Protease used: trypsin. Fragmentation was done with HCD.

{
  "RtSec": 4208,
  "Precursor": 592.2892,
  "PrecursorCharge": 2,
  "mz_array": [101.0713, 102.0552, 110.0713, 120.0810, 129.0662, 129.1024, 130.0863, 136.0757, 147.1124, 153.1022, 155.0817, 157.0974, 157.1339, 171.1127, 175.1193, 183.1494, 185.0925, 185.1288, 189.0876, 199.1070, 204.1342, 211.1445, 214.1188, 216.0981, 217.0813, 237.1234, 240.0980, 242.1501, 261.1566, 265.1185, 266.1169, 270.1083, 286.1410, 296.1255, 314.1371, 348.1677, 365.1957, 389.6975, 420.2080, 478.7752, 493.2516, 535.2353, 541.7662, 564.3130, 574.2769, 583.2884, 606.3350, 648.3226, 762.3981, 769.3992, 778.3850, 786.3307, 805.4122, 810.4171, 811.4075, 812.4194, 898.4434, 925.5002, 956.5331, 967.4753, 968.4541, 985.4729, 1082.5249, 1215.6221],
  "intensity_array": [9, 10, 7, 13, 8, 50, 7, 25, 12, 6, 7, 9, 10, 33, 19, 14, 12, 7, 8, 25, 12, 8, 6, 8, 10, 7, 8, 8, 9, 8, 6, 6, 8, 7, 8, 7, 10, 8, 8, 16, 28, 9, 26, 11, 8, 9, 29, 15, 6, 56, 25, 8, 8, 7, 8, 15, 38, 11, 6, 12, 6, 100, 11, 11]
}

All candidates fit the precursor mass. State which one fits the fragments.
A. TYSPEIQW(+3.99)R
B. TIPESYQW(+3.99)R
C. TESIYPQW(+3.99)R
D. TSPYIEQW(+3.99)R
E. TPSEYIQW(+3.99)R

Candidate E. Matching the b and y ions to the spectrum gives 7 for A, 5 for B, 5 for C, 8 for D and 11 for E.

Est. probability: 90%
Fragment matches: y(1) at 175.1193 | y(2) at 365.1957 | y(3) at 493.2516 | y(4) at 606.3350 | y(5) at 769.3992 | y(6) at 898.4434 | y(7) at 985.4729 | y(8) at 1082.5249 | y(8)^2 at 541.7662 | b(2) at 199.1070 | b(3) at 286.1410 | y(2)-NH3 at 348.1677 | y(7)-NH3 at 968.4541 | a(2) at 171.1127 | prec-H2O^2 at 583.2884 | PS-CO internal at 157.0974 | PS internal at 185.0925 | SE-CO internal at 189.0876 | SE internal at 217.0813 | IQ internal at 242.1501 | PSE-H2O internal at 296.1255 | PSE internal at 314.1371 | immonium Q at 101.0713 | immonium E at 102.0552 | immonium Y at 136.0757